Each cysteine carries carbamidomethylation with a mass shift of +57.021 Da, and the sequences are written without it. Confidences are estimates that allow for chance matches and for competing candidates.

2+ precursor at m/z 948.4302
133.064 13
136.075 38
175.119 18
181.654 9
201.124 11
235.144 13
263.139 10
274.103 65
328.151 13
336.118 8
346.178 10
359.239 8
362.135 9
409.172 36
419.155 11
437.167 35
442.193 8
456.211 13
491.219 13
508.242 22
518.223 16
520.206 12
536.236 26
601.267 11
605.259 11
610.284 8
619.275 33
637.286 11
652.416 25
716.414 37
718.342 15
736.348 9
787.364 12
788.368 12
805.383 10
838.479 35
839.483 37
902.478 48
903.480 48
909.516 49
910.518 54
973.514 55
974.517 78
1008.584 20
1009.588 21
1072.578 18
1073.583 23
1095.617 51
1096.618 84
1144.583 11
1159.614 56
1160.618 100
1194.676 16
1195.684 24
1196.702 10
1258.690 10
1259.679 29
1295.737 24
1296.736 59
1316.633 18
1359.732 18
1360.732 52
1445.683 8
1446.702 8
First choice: ESYAEGDDEELAEVALR - fairly confident, 90%
Modifications: none; Formula: C79H122N20O34; Share of listed intensity explained: 7%; From protein: Conserved protein (Rv3231c, O05876); Protein positions: 38-54; Organism: Mycobacterium tuberculosis; Order taken from the database: E1-A4, G6-D7, D8-V14, A15-L16
Annotation: 136.075 is immonium Y, 175.119 is y1, 359.239 is y3, 362.135 is b3-H2O, 1144.583 is y10, 1316.633 is y12, 1445.683 is y13
Further peaks fit a co-eluting peptide: TGDYVTVSVAGEPVM[+15.9949]VVR (2+, m/z 947.98): 274.103 is b3, 437.167 is b4, 536.236 is b5, 637.286 is b6, 716.414 is y6, 736.348 is b7, 902.478 is y8, 973.514 is y9, 1072.578 is y10, 1159.614 is y11, 1359.732 is y13

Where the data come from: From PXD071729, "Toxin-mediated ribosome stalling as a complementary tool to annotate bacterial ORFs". Organism of origin: Mycobacterium tuberculosis H37Rv. Enzyme used for proteolysis: trypsin. The instrument used was Orbitrap Eclipse.